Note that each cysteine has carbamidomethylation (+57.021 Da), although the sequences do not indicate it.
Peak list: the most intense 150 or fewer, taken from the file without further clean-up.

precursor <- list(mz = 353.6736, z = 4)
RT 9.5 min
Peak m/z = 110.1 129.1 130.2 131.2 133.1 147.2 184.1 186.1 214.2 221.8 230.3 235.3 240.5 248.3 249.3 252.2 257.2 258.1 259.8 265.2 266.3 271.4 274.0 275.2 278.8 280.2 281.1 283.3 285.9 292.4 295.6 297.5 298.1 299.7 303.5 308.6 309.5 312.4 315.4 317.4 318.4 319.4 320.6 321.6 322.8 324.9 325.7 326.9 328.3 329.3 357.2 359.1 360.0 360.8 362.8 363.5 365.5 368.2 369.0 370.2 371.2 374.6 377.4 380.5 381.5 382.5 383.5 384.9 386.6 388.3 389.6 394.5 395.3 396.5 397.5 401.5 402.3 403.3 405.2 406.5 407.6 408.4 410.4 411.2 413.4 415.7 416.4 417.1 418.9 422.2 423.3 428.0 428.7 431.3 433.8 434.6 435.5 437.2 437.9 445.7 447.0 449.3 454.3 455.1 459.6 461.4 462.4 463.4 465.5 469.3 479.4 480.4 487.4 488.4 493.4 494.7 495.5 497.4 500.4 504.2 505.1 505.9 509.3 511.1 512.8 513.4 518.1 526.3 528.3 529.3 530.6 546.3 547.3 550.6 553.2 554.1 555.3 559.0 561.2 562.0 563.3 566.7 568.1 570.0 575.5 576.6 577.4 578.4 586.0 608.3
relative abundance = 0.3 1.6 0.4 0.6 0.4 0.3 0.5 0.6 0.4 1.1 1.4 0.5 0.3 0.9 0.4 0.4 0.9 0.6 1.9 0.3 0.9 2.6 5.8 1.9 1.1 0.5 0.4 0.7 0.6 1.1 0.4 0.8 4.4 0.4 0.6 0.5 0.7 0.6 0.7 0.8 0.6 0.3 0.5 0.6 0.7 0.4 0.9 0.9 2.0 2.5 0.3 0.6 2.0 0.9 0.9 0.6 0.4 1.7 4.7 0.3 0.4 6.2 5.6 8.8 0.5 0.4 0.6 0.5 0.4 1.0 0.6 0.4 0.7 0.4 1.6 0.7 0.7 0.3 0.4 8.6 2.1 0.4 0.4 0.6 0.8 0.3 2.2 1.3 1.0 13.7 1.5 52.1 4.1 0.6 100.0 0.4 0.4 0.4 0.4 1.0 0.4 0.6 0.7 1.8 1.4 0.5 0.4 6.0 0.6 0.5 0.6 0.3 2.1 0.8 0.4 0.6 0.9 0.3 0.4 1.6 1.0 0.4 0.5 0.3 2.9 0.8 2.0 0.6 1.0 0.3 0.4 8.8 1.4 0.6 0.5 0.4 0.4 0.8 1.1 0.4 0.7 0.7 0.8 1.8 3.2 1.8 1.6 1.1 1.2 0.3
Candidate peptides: not identified
Precursor neutral mass: 1410.665 Da

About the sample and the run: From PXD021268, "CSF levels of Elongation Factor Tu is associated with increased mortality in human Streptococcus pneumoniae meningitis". Organism of origin: Homo sapiens. Recorded for this sample: material: cerebrospinal fluid; clinical group: pneumococcal meningitis; time: hospital admission, before antibiotics. The sample was digested using trypsin. Peptides were fragmented with CID and the spectra were recorded on LTQ Orbitrap. Fragments were measured at unit resolution, so match them within 0.5 m/z.